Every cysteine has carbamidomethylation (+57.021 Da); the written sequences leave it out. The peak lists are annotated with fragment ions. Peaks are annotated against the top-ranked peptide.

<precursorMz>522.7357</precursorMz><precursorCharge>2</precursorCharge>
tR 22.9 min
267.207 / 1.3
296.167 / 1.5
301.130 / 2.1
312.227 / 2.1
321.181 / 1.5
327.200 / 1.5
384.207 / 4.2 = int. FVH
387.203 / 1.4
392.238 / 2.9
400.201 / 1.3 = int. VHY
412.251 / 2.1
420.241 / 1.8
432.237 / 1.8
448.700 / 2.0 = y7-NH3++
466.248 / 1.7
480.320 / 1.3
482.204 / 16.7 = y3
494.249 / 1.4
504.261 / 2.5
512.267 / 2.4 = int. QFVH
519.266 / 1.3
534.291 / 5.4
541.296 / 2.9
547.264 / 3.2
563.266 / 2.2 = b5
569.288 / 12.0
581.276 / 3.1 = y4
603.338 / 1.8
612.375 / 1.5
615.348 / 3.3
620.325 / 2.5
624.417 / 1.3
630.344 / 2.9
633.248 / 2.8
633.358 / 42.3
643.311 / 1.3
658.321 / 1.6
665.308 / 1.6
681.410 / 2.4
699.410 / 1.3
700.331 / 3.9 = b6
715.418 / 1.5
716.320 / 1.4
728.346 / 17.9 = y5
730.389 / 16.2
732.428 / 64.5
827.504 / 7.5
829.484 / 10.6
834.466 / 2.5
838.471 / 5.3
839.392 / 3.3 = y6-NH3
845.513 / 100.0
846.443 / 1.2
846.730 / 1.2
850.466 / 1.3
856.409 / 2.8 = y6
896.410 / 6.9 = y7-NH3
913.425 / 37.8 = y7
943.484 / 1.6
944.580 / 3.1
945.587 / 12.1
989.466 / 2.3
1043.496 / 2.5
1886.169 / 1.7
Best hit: MGQFVHYY (prob. 99%)
Elemental formula: C50H65N11O12S
Calculated mass: 1043.4535 Da
Bonds covered: 6 of 7
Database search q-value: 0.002
Protein match: Proteasome subunit alpha type-3 (AM587_10014140, W2GAZ9)
Position in protein: 116-123
Taxon: Phytophthora nicotianae
Residues whose order the peaks leave open: none

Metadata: Species sampled: Phytophthora nicotianae. Experimental condition: material: zoospore flagella membrane fraction; time: zoospore stage; medium: V8 liquid medium, then 2% water agar for 7 days, zoospores released in water; extract: membrane-enriched (Mem-PER), SDS-PAGE gel band in-gel tryptic digest. Protein digestion was performed with trypsin. Which instrument? timsTOF Pro.